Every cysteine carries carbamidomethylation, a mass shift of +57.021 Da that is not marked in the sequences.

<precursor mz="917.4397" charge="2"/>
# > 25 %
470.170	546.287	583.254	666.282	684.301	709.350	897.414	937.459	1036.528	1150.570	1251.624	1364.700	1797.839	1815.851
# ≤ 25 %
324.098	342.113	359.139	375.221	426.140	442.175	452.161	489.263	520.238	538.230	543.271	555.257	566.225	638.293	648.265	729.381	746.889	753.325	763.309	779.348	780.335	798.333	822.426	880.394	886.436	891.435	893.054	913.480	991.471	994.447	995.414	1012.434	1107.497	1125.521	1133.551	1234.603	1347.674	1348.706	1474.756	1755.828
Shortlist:
1) CPTQ[Ammonia-loss]LTNVDLYGNDIK (65%)
Annotated peaks: 375.221 [y3 +DIK], 489.263 [y4 +N], 546.287 [y5 +G], 709.350 [y6 +Y], 822.426 [y7 +L], 937.459 [y8 +D], 1036.528 [y9 +V], 1150.570 [y10 +N], 1251.624 [y11 +T], 1364.700 [y12 +L], 359.139 [b3 +CPT], 470.170 [b4 +Q[Ammonia-loss]], 583.254 [b5 +L], 684.301 [b6 +T], 897.414 [b8 +NV], 1012.434 [b9 +D], 1125.521 [b10 +L], 1133.551 [y10-NH3], 1234.603 [y11-NH3], 1347.674 [y12-NH3], 452.161 [b4-H2O], 566.225 [b5-NH3], 666.282 [b6-H2O], 780.335 [b7-H2O], 880.394 [b8-NH3], 995.414 [b9-NH3], 442.175 [a4], 555.257 [a5]

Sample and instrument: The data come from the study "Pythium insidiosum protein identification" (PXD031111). Species: Pythium sp. PV So7. Experimental condition: strain: Pi-S; material: cell-free culture filtrate; medium: Sabouraud dextrose broth; time: 7 days; treatment: 25 °C (ambient temperature). Proteolysis was carried out with trypsin. The data come from Bruker Daltonics micrOTOF series.